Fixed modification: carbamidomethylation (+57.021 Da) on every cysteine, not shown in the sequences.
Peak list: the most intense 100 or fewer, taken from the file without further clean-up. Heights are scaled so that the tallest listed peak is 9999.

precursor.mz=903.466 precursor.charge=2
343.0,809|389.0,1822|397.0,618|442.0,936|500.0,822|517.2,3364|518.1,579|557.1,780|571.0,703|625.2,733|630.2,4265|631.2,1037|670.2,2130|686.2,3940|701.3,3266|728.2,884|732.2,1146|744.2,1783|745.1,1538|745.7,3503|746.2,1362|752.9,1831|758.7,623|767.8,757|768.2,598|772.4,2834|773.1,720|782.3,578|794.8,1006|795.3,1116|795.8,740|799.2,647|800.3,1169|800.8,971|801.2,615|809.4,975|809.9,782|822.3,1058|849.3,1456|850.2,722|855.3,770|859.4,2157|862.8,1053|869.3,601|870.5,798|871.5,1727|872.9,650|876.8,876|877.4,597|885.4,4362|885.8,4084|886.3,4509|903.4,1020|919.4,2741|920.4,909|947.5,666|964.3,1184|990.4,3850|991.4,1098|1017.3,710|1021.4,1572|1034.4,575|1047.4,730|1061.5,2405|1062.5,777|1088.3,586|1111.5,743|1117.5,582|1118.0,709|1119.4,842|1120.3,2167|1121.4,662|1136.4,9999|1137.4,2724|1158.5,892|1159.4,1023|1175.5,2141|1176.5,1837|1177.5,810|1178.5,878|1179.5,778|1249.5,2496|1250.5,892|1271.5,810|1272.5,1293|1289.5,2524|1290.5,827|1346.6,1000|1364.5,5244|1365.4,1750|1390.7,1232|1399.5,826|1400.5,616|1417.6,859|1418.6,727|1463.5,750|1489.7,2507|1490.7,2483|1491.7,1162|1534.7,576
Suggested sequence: TSINTNNAAM[Oxidation]AALQTLR (good)
Modifications: oxidation on M10 | Matched intensity: 32% | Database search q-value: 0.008 | Measured neutral mass: 1804.917 Da | Order not shown by the fragments: T1-S2, T5-N6, L13-Q14, T15-R17
Matched peaks: 389.0 y3, 500.0 b5-NH3, 517.2 y4 or b5, 630.2 y5, 631.2 b6, 701.3 y6, 728.2 b7-NH3, 752.9 y14²⁺, 772.4 y7, 799.2 b8-NH3, 809.4 y15²⁺, 869.3 b9-H2O, 919.4 y8, 920.4 y8+i, 990.4 y9, 991.4 y9+i, 1017.3 b10-NH3, 1034.4 b10, 1061.5 y10, 1062.5 y10+i, 1088.3 b11-NH3, 1158.5 y11-NH3 or b12-H2O, 1159.4 b12-NH3, 1175.5 y11, 1271.5 b13-H2O or y12-H2O, 1272.5 b13-NH3 or y12-NH3, 1289.5 b13 or y12, 1390.7 y13, 1399.5 b14-H2O, 1417.6 b14, 1418.6 b14+i

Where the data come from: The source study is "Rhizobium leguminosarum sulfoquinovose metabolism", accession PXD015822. Sample organism: Rhizobium cf. leguminosarum. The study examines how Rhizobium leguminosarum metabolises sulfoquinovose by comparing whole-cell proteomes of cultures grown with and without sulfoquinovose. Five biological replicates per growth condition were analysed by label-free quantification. Sample details: material: whole cell lysate; treatment: sulfoquinovose. Protein digestion was performed with trypsin. MS instrument: LTQ Orbitrap Elite | fragmentation: CID. Fragment masses are of low resolution, good to about 0.5 m/z.